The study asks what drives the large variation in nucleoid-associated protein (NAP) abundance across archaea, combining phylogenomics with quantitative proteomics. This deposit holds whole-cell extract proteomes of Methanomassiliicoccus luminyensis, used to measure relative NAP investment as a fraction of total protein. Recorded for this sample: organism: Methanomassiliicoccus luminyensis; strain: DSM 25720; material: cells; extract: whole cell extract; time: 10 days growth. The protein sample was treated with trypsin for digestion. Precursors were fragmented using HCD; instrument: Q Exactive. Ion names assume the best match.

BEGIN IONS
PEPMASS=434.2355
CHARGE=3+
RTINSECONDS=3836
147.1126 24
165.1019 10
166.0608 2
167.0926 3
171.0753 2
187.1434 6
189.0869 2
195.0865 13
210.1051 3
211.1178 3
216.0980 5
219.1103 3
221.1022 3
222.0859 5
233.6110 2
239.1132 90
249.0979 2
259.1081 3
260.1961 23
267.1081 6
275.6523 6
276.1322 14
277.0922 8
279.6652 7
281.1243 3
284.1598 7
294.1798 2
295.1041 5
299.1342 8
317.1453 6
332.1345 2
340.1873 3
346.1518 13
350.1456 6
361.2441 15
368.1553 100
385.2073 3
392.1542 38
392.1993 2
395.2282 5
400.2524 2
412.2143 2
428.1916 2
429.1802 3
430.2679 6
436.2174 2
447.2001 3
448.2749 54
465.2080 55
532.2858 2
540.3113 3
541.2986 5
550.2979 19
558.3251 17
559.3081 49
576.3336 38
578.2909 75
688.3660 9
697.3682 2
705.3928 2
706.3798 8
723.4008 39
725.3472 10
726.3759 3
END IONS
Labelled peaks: y1 +K 147.1126, y2 +I 260.1961, y3 +T 361.2441, y4 +S 448.2749, y5 +Q 576.3336, y6 +F 723.4008, b2 +TH 239.1132, b3 +E 368.1553, b4 +P 465.2080, b5 +L 578.2909, y4-H2O 430.2679, y5-H2O 558.3251, y5-NH3 559.3081, y5-H2O(2+) 279.6652, y6-H2O 705.3928, y6-NH3 706.3798, b2-H2O 221.1022, b3-H2O 350.1456, b4-H2O 447.2001, a2 211.1178, a5 550.2979, ST-H2O internal 171.0753, ST internal 189.0869, QS internal 216.0980, HE-H2O internal 249.0979, HE internal 267.1081, FQ internal 276.1322, QST-H2O internal 299.1342, QST internal 317.1453, EPL internal 340.1873
Call: THEPLFQSTIK [99%]
Chemical formula: C59H93N15O18
Calculated monoisotopic mass: 1299.6823 Da
Precursor error: +1.8 ppm
Explained intensity: 78%
Backbone bonds with an ion: 9 of 10
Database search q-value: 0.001